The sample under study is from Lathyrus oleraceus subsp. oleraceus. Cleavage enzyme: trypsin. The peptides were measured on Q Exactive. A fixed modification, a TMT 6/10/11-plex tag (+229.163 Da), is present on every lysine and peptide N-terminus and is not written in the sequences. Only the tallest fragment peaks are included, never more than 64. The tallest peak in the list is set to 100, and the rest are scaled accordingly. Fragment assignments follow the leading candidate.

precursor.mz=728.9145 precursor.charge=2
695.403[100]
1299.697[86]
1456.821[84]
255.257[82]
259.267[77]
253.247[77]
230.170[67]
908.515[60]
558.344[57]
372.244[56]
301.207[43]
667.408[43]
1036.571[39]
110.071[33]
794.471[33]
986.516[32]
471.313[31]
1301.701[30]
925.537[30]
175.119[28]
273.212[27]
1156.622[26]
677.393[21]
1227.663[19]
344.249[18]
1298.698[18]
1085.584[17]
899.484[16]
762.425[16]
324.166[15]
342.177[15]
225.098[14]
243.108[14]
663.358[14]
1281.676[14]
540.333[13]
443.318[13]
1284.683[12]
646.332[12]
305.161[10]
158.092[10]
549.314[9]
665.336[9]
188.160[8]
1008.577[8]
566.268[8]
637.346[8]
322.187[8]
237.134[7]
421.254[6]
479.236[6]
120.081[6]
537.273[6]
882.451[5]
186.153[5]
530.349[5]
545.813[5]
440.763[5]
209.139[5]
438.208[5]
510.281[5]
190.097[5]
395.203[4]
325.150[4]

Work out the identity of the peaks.
y(1) at 175.119, y(2) at 322.187, y(3) at 421.254, y(4) at 549.314, y(5) at 663.358, y(6) at 762.425, y(7) at 899.484, y(8) at 986.516, y(9) at 1085.584, y(10) at 1156.622, b(1) at 301.207, b(2) at 372.244, b(3) at 471.313, b(4) at 558.344, b(5) at 695.403, b(6) at 794.471, b(7) at 908.515, b(8) at 1036.571, y(1)-NH3 at 158.092, y(2)-NH3 at 305.161, y(5)-NH3 at 646.332, y(7)-NH3 at 882.451, b(4)-H2O at 540.333, b(5)-H2O at 677.393, b(8)-NH3 2+ at 510.281, a(1) at 273.212, a(2) at 344.249, a(3) at 443.318, a(4) at 530.349, a(5) at 667.408, a(8) at 1008.577, parent at 1456.821, internal HV-CO at 209.139, internal SH at 225.098, internal HV at 237.134, internal NQ at 243.108, internal VSH at 324.166, internal VNQ at 342.177, internal AVSH at 395.203, internal SHVN at 438.208, internal HVNQ at 479.236, Imm-H at 110.071, Imm-F at 120.081, cleaved tag at 230.170

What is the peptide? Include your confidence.
AAVSHVNQVFR - near certain

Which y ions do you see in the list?
y1, y2, y3, y4, y5, y6, y7, y8, y9 and y10.

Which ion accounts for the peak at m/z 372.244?
m/z 372.244, ion b(2), the first 2 residues (AA), charge 1+.

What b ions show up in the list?
b1, b2, b3, b4, b5, b6, b7 and b8.